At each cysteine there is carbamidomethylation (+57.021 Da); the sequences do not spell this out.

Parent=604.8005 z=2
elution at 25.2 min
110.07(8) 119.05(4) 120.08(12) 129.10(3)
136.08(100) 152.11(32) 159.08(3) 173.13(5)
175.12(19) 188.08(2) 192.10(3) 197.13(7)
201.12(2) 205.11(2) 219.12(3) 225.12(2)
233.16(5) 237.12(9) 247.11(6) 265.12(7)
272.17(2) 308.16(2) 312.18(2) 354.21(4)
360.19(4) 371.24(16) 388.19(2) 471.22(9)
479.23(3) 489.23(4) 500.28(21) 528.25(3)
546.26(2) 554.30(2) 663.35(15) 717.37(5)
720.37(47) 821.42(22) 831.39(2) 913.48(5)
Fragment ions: y1 at 175.12, y2 at 371.24, y3 at 500.28, y4 at 663.35, y5 at 720.37, y6 at 821.42, b2 at 225.12, b3 at 388.19, b4 at 489.23, b5 at 546.26, y2-NH3 at 354.21, b4-H2O at 471.22, b5-H2O at 528.25, a2 at 197.13, a3 at 360.19, int. TG at 159.08, int. YT-CO at 237.12, int. YT-H2O at 247.11, int. YT at 265.12, imm Y at 136.08
Candidate: [Gln->pyro-Glu]-QLYTGYEK[Crotonyl]R 99%
Modified residues: cyclisation to pyroglutamate on the N-terminus and crotonylation on K8; Elemental formula: C56H81N13O17; Calculated monoisotopic mass: 1207.5873 Da; Bonds covered: 7 of 8; Measured neutral mass: 1207.586 Da; Residues the ladder does not order: Q1-L2

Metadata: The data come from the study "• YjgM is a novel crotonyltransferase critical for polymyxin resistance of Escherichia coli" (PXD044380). Biological source: Escherichia coli. Recorded for this sample: material: whole-cell protein; genotype: wild type; extract: crotonyl-lysine peptide enrichment. Digestion: trypsin. Mass spectrometer: Q Exactive. Fragmentation method: HCD.